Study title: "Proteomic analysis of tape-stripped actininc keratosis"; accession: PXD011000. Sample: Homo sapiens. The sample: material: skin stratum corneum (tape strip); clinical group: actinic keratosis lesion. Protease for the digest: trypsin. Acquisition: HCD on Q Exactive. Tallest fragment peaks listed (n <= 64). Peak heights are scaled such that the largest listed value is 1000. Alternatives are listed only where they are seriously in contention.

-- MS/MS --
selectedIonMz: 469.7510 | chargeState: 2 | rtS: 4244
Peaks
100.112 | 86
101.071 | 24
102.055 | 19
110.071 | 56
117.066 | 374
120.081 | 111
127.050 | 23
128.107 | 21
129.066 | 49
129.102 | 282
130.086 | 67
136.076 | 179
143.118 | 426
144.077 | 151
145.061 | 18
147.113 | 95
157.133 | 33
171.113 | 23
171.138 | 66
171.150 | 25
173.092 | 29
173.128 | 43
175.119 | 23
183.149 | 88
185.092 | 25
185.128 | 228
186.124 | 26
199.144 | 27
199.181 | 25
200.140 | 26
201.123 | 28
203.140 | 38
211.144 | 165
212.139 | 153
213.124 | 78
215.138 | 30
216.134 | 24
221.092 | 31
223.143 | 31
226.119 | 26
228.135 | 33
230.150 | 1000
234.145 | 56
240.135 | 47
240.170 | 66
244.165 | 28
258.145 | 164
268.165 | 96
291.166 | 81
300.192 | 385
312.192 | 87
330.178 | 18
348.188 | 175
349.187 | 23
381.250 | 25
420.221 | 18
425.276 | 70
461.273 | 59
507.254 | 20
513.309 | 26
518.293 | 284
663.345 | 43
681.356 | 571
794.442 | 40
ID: [Carbamidomethyl]-SLYGLGGSK (85%)
Modifications: carbamidomethylation on the N-terminus | Elemental formula: C41H67N11O14 | Calculated mass: 937.4869 Da | Precursor mass error: +0.6 ppm | Intensity explained: 61% | Neutral mass: 937.487 Da | Order not fixed by the main ion series: none
Fragment annotation: a1+ 117.066, y1-H2O+ 129.102, y1-NH3+ 130.086, imm. Y 136.076, internal GL-CO 143.118, b1+ 145.061, y1+ 147.113, internal GL 171.113, y2-H2O+ 216.134, internal YG 221.092, internal GLG 228.135, a2+ 230.150, y2+ 234.145, b2-H2O+ 240.135, b2+ 258.145, y3+ 291.166, y4-H2O+ 330.178, y4+ 348.188, y5+ 461.273, y6+ 518.293, y7-H2O+ 663.345, y7+ 681.356, y8+ 794.442